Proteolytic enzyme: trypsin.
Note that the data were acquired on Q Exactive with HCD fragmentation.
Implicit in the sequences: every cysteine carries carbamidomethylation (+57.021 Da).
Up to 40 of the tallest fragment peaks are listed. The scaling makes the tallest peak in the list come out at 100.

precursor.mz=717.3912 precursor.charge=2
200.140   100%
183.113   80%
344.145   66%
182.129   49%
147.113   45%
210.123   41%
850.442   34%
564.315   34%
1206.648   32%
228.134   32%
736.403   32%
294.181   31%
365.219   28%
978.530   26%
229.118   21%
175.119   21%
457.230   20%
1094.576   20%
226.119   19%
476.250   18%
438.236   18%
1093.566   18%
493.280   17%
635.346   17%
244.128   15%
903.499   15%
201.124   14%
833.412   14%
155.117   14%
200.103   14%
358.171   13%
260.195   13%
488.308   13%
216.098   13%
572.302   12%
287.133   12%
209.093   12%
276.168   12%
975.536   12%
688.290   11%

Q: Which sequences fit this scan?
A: QVLDKNTAAQAFK 0.99

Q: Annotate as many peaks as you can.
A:
y1 147.113
AQ internal 200.103
a2 200.140
LD-CO internal 201.124
b2-H2O 210.123
NT internal 216.098
b2 228.134
LD internal 229.118
DK internal 244.128
y2-H2O 276.168
NTA internal 287.133
y2 294.181
DKN internal 358.171
y3 365.219
b4-H2O 438.236
y4-NH3 476.250
y4 493.280
y5 564.315
y6 635.346
y7 736.403
y8-NH3 833.412
y8 850.442
y9 978.530
y10 1093.566
y10 13C 1094.576
y11 1206.648

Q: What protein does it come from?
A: 60S ribosomal protein L8 (MMYC01_206760, A0A175VVQ7), residues 71 to 83.

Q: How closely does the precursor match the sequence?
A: That is an error of +0.3 ppm, since the calculated m/z is 717.3910.

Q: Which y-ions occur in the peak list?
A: y1, y2, y3, y4, y5, y6, y7, y8, y9, y10 and y11.